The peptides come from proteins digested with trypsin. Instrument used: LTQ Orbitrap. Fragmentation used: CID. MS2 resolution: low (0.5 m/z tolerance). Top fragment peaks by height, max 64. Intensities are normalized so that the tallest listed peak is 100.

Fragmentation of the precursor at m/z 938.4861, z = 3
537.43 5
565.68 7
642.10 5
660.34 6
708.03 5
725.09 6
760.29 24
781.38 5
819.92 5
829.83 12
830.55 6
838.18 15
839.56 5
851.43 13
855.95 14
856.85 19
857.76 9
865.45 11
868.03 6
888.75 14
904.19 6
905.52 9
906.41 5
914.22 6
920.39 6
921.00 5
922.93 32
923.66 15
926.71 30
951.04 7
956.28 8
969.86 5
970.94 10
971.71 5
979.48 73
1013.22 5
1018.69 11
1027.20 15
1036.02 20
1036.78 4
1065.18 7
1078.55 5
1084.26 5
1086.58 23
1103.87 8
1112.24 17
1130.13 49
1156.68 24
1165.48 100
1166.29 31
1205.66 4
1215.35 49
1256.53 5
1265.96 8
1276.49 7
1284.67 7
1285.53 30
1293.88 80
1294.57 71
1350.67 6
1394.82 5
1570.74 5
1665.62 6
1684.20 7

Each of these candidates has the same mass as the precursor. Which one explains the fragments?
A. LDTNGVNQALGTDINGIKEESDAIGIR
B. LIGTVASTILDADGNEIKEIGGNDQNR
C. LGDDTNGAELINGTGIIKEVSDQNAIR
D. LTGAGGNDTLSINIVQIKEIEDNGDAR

B, which is LIGTVASTILDADGNEIKEIGGNDQNR. Compare the matched b and y ions: 4 for A, 23 for B, 7 for C and 6 for D.

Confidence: 99%
Marked peaks: 1165.48 [y22^2+], 1293.88 [y25^2+], 979.48 [y18^2+], 1215.35 [y23^2+], 1130.13 [y21^2+], 922.93 [y17^2+], 1285.53 [y25-H2O^2+ or y25-NH3^2+], 1156.68 [y22-H2O^2+], 760.29 [y7], 1086.58 [y20^2+], 1036.02 [y19^2+], 1027.20 [y19-H2O^2+ or b20^2+], 829.83 [y15^2+], 865.45 [y16^2+], 1018.69 [b20-H2O^2+], 1265.96 [y24^2+], 1350.67 [y26^2+], 1570.74 [b16], 537.43 [b6-H2O]